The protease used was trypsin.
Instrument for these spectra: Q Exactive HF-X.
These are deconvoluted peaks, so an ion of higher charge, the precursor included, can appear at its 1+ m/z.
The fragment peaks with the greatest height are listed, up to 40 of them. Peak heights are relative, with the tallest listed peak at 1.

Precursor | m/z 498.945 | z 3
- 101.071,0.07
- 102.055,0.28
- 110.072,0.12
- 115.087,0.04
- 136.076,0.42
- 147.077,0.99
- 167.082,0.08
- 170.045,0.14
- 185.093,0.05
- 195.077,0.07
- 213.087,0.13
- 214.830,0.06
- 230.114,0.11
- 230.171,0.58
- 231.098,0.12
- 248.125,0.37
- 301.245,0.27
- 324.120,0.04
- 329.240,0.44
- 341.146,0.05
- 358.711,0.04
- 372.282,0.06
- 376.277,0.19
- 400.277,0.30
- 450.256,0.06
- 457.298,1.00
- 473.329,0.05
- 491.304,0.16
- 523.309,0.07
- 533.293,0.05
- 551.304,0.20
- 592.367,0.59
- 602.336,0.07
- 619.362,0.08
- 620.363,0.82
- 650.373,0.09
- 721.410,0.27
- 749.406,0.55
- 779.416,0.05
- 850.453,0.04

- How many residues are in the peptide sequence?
  9 residues in total.

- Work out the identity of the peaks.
  230.171 whole tag, 136.076 imm. Y, 102.055 imm. E, 551.304 b3, 376.277 y1, 491.304 y2, 650.373 b4, 619.362 y3, 101.071 imm. Q, 523.309 a3, 602.336 y3-NH3, 450.256 b2, 533.293 b3-H2O, 779.416 b5, 358.711 y4(2+)

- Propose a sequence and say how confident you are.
  1) [+229.1629]-YGTVEPQDK[+229.1629] | 0.99